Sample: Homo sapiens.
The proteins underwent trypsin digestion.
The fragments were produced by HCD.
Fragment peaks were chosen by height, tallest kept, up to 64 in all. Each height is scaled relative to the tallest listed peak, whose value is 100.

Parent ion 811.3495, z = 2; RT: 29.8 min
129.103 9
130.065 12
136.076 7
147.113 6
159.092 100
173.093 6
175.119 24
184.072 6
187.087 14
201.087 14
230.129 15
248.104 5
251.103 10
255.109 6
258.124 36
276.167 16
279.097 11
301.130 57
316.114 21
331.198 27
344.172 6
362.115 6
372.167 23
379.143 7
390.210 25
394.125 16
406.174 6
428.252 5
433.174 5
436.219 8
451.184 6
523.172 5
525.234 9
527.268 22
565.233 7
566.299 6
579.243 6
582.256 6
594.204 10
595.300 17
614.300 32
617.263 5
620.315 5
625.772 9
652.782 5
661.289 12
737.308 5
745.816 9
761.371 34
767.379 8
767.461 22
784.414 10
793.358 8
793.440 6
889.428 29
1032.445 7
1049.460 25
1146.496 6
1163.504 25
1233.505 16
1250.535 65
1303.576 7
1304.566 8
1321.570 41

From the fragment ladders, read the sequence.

Charge 2+ and m/z 811.3495 put the neutral mass of the precursor at 1620.684 Da.

Stepping through the y ions from the C-terminus, beginning from water plus a proton (19.018):
y1 175.119: +156.101 = R
y2 276.167: +101.048 = T
y3 390.210: +114.043 = N
y4 527.268: +137.058 = H
y5 614.300: +87.032 = S
y6 761.371: +147.071 = F
y7 889.428: +128.057 = Q
y8 1049.460: +160.032 = C(+57.02)
y9 1163.504: +114.044 = N
y10 1250.535: +87.031 = S
y11 1321.570: +71.035 = A
Mass difference, last y ion to MH+: 300.12 = perhaps H + Y, or N + W (order unknown)

Series: b; read from: N-terminus; start: a proton (1.007):
b2 301.130: +300.123 = perhaps H + Y, or N + W (order unknown)
b3 372.167: +71.037 = A

Result: <gap 300.123>ASNC[Carbamidomethyl]QFSHNTR, incomplete where a mass is shown.

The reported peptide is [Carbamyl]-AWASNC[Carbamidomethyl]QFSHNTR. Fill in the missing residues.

300.123 = [Carbamyl]-AW (calculated 300.122)
Its calculated mass is 1620.685 Da, and the precursor gives 1620.684.

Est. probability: 99%
Matched peaks: {"imm. W": 159.092, "y1": 175.119, "int(WA-CO)": 230.129, "int(WA)": 258.124, "y2": 276.167, "b2": 301.130, "a3": 344.172, "int(SNC[Carbamidomethyl])": 362.115, "b3": 372.167, "y3": 390.210, "y8²⁺": 525.234, "y4": 527.268, "y9²⁺": 582.256, "y5": 614.300, "y10-NH3²⁺": 617.263, "y10²⁺": 625.772, "y11-NH3²⁺": 652.782, "y11²⁺": 661.289, "y12-NH3²⁺": 745.816, "y6": 761.371, "y7": 889.428, "y8": 1049.460, "y9": 1163.504, "y10-NH3": 1233.505, "y10": 1250.535, "y11": 1321.570}